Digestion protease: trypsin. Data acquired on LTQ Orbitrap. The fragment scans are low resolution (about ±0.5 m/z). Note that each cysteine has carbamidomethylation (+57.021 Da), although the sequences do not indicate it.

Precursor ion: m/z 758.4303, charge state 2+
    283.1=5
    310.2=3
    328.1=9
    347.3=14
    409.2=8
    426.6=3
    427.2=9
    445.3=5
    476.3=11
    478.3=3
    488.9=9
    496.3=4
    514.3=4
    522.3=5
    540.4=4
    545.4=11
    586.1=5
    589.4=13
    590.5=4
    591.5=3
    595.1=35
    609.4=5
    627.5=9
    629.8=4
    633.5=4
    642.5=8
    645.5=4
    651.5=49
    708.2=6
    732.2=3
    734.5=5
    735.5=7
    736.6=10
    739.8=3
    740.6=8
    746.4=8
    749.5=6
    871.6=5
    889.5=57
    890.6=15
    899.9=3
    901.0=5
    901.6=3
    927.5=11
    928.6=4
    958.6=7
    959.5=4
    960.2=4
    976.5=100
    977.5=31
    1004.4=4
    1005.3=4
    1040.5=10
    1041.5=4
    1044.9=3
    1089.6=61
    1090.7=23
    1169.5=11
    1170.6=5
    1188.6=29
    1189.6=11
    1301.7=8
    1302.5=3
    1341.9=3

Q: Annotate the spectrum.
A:
y3 347.3
y4 476.3
y5 589.4
y7 889.5
y7^2+ 445.3
y8 976.5
y8^2+ 488.9
y9 1089.6
y9^2+ 545.4
y10 1188.6
y10^2+ 595.1
y11 1301.7
y11^2+ 651.5
b3 328.1
b4 427.2
b5 540.4
b6 627.5
b8 927.5
b9 1040.5
b10 1169.5
b12 1341.9
y6-H2O 734.5
y6-NH3 735.5
y8-H2O 958.6
b3-H2O 310.2
b4-H2O 409.2
b5-H2O 522.3
b6-H2O 609.4
b7-H2O 746.4
prec-H2O^2+ 749.5
y5 isotope 590.5
y7 isotope 890.6
b8 isotope 928.6
y8 isotope 977.5
b9 isotope 1041.5
y9 isotope 1090.7
y10 isotope 1189.6
y11 isotope 1302.5

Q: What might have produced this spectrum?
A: TLIVLSHYLETAR (0.99)